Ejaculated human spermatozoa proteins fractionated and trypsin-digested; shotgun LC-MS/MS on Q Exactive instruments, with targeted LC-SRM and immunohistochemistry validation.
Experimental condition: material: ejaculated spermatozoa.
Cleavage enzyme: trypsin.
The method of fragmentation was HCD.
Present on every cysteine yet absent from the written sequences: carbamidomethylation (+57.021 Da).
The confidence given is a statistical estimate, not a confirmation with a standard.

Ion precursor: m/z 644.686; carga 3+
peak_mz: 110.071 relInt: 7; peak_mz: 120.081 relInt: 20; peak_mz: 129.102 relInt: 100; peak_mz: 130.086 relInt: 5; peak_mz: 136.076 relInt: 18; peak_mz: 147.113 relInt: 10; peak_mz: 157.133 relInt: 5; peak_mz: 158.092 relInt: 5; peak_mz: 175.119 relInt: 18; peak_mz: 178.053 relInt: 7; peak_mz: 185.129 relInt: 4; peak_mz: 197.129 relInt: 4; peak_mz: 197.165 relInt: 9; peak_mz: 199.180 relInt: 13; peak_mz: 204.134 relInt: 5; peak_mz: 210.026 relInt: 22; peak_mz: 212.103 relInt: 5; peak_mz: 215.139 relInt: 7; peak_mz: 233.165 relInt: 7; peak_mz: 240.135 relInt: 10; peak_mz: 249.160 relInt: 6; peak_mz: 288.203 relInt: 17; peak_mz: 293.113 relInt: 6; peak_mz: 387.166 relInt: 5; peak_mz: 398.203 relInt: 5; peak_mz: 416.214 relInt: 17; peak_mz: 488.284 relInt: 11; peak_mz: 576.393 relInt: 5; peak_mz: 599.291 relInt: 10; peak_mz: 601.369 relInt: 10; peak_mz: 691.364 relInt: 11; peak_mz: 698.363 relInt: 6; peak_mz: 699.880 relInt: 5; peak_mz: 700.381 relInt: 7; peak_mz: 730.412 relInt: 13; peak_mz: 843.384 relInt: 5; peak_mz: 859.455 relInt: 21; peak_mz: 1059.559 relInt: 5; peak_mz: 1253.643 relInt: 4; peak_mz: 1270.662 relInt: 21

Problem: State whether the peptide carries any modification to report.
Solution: No.

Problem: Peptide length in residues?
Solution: Its length is 16 residues.

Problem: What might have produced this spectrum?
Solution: KIYEKPNSIEELAELR - confident

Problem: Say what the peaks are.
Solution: Imm-Y (136.076) | y1-NH3 (158.092) | y1 (175.119) | y2 (288.203) | y4 (488.284) | y5 (601.369) | y12-NH3^2+ (691.364) | y12^2+ (699.880) | y12^2+ M+1 (700.381) | y6 (730.412) | y7 (859.455) | y9 (1059.559) | y11-NH3 (1253.643) | y11 (1270.662)

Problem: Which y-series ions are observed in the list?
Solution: y1, y2, y4, y5, y6, y7, y9, y11 and y12.

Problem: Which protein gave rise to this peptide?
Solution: Dynein axonemal heavy chain 1 (DNAH1, Q9P2D7), residues 853 to 868.

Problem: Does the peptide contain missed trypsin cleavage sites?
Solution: 1 missed, following K1.